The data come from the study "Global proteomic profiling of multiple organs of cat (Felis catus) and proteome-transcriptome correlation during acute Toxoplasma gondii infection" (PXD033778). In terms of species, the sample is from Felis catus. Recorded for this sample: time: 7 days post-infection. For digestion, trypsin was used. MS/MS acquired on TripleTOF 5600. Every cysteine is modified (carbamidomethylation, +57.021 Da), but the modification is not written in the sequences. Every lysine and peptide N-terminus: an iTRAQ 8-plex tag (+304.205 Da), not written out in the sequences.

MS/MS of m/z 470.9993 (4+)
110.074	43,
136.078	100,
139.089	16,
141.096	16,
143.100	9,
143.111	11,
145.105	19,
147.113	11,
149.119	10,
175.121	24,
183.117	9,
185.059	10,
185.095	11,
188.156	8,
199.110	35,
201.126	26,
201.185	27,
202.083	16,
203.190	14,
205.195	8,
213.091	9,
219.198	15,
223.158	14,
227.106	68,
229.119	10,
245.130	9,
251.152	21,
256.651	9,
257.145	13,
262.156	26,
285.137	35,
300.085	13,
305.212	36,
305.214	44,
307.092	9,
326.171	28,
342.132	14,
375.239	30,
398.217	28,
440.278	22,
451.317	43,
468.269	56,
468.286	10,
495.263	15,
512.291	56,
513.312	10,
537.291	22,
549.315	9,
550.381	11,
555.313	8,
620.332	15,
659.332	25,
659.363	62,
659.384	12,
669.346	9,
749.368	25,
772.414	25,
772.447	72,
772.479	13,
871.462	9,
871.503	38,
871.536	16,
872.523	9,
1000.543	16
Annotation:
136.078	Y immonium
772.447	y6
659.363	y5
512.291	y4
468.269	b1
871.503	y7
305.212	cleaved tag
375.239	y3
398.217	internal-LFH
326.171	internal-PEV
262.156	y2
175.121	y1
440.278	a1
537.291	b2-H2O
1000.543	y8
495.263	y4-NH3
342.132	internal-DPE
549.315	y9²⁺
669.346	b3
256.651	y4²⁺
555.313	b2
Best hit: YSNDPEVLFHLSR
ID confidence: secure, 99%
Alternatives: none
Modified residues: only the fixed ones
Chemical formula: C78[13C]7H129N22[15N]O25
Monoisotopic mass: 1879.9735 Da
Share of listed intensity explained: 46%
Bond coverage: 12 of 12
Protein: VWFA domain-containing protein (COL6A6, A0ABI7ZNB0)
Location: 854-866
Protein's organism: Felis catus
Precursor neutral mass: 1879.968 Da